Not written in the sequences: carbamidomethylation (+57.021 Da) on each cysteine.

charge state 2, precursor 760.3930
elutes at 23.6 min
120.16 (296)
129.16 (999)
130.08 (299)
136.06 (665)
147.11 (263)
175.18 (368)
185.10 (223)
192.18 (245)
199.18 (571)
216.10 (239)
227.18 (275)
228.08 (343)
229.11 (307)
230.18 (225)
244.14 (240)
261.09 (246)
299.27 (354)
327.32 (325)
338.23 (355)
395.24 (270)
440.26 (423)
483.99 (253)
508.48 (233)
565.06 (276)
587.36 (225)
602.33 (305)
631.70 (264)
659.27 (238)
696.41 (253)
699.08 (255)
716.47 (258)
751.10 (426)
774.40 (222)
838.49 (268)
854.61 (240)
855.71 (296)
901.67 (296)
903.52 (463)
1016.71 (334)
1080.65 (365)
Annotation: y1 +R = 175.18, y7 = 838.49, y9 +LE = 1080.65, b3 +LGG = 228.08, b4 +V = 327.32, b5 +L = 440.26, a4 = 299.27
Proposed peptide: LGGVLLESDDAM[+15.9949]KR
Match confidence: firm
PTMs: oxidation on M12 | Calculated monoisotopic mass: 1518.7712 Da | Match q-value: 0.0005 | Order not shown by the fragments: L1-G3, L6-E7, S8-K13

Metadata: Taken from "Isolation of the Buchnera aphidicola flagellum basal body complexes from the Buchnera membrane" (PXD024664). The origin of the sample is Buchnera aphidicola str. APS (Acyrthosiphon pisum). The sample: strain: APS (symbiont of Acyrthosiphon pisum); material: Buchnera cells isolated from pea aphids; host: Acyrthosiphon pisum line LSR1, 4th instar. Proteolytic enzyme: trypsin. The instrument in this experiment was Orbitrap Fusion. Fragments were measured at unit resolution, so match them within 0.5 m/z.